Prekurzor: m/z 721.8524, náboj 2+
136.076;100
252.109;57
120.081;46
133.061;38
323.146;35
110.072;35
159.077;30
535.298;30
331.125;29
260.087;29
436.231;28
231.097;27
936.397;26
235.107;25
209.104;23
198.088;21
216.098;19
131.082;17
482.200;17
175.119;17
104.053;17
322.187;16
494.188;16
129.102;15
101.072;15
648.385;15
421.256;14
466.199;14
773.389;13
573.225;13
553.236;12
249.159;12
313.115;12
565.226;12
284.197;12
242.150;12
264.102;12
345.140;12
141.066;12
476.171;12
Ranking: {"ASGDYAIVIAHNPD": "99%"}
Monoisotopic mass: 1441.6838 Da
Intensity explained: 67%
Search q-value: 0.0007
Observed mass: 1441.690 Da
Termini: one end was not made by the enzyme
Peaks accounted for:
- y2, 231.10
- y3, 345.14
- y4, 482.20
- y5, 553.24
- b2, 159.08
- b3, 216.10
- b4, 331.13
- b5, 494.19
- b6, 565.23
- b2-H2O, 141.07
- b3-H2O, 198.09
- b4-H2O, 313.12
- a2, 131.08
- int. AH, 209.10
- int. YA, 235.11
- int. HN, 252.11
- int. SGD, 260.09
- int. AIV, 284.20
- int. IAH, 322.19
- int. AHN, 323.15
- int. VIAH, 421.26
- int. IAHN, 436.23
- imm. H, 110.07
- imm. Y, 136.08

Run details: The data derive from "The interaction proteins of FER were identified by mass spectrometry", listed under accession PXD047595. Taxonomy: Arabidopsis thaliana. The digestion used trypsin. Which instrument and fragmentation? Q Exactive Plus and HCD.